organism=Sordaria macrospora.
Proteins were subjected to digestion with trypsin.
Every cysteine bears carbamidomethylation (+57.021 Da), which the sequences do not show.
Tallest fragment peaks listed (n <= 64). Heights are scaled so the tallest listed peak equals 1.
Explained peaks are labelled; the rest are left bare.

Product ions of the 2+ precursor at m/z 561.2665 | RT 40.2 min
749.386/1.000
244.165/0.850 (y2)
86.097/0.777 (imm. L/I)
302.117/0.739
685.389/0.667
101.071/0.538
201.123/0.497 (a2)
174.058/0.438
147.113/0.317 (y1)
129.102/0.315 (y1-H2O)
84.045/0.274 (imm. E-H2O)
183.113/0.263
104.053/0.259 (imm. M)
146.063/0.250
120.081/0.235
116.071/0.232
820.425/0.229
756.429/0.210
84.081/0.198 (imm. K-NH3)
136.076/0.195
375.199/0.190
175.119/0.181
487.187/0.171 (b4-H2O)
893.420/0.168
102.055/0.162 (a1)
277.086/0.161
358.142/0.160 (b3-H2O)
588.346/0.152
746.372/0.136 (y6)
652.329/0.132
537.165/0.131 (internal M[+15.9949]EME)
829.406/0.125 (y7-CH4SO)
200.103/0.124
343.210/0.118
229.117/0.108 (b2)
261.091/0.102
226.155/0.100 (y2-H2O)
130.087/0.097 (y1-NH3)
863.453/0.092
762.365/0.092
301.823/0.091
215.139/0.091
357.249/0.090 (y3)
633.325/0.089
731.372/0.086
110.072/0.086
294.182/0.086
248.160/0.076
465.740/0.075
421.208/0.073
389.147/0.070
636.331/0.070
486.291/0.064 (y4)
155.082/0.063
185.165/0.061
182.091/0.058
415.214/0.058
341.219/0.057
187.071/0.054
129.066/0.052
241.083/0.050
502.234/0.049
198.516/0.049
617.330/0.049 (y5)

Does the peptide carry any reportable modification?
Yes. What should be reported: oxidation on M3.

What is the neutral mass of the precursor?
Neutral mass = 2 × (m/z − 1.00728) = 1120.518 Da.

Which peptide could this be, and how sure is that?
  EVM[+15.9949]EMEIPK	strong
  [+42.0106]-MQAPSGM[+15.9949]LTK	very weak